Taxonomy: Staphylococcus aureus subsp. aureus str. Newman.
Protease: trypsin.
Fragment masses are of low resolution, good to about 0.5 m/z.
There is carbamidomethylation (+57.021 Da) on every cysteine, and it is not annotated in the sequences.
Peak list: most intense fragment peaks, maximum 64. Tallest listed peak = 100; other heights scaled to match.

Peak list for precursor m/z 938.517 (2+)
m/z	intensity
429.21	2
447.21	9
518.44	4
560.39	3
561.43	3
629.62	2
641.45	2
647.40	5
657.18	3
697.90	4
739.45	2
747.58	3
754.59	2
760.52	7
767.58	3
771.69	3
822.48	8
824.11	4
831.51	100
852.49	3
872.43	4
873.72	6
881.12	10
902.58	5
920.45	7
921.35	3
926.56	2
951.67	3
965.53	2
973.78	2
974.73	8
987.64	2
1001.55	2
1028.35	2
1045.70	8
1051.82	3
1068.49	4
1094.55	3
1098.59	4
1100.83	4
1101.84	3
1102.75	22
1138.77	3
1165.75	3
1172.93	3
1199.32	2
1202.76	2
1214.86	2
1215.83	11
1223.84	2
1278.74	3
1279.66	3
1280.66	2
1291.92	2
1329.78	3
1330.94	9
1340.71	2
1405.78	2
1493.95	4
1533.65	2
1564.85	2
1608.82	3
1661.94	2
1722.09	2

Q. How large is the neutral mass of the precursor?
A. In daltons, 1875.019, from (m/z − 1.00728) × 2.

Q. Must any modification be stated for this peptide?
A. Yes. Mods: a heavy SILAC label on K17.

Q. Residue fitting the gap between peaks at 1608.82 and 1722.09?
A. The gap amounts to 113.27; the matching residue is leucine or isoleucine (L/I) at residue mass 113.08.

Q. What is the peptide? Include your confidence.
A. DVPAYDLGATLIEHIIK(+8.01), 99%

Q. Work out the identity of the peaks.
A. y5+ at 647.40, y13++ at 747.58, y6+ at 760.52, b8+ at 831.51, y7+ at 873.72, y16++ at 881.12, b9+ at 902.58, y8+ at 974.73, y9+ at 1045.70, b11-H2O+ at 1098.59, y10+ at 1102.75, y11+ at 1215.83, y12+ at 1330.94, b13-H2O+ at 1340.71, y13+ at 1493.95, b15+ at 1608.82, y15+ at 1661.94, b16+ at 1722.09